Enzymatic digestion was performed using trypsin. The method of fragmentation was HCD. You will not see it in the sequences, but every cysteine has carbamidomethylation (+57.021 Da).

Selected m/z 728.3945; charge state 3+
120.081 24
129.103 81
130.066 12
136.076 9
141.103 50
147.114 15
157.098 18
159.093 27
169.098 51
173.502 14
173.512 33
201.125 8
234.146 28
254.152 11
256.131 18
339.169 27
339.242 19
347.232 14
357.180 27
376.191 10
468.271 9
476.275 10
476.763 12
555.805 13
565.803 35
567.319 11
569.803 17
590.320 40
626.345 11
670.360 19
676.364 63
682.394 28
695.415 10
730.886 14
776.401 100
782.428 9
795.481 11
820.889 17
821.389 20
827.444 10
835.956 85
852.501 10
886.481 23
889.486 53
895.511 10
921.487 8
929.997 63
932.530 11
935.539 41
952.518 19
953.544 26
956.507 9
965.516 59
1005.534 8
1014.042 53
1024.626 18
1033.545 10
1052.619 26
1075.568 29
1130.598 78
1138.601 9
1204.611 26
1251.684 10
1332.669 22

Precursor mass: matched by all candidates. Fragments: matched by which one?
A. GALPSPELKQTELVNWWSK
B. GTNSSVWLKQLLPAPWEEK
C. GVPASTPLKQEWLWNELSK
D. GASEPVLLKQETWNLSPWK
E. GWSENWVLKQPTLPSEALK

Option C. b and y ions matched: 3 for A, 1 for B, 18 for C, 2 for D and 1 for E.

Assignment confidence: 0.99
Annotated peaks:
y1: 147.114
y2: 234.146
y3: 347.232
y4: 476.275
y5: 590.320
y6: 776.401
y7: 889.486
y8: 1075.568
y9: 1204.611
y10: 1332.669
y11^2: 730.886
y13^2: 835.956
y14^2: 886.481
y15^2: 929.997
y16^2: 965.516
y17^2: 1014.042
y17^3: 676.364
b2: 157.098
b3: 254.152
y13-NH3^2: 827.444
y15-NH3^2: 921.487
y16-H2O^2: 956.507
y17-NH3^2: 1005.534
a2: 129.103
internal-PA-CO: 141.103
internal-PA: 169.098
internal-LS: 201.125
internal-PAS: 256.131
internal-NEL-H2O: 339.169
internal-PLK: 339.242
internal-NEL: 357.180
internal-PASTPL: 567.319
internal-PLKQEW: 782.428
imm(W): 159.093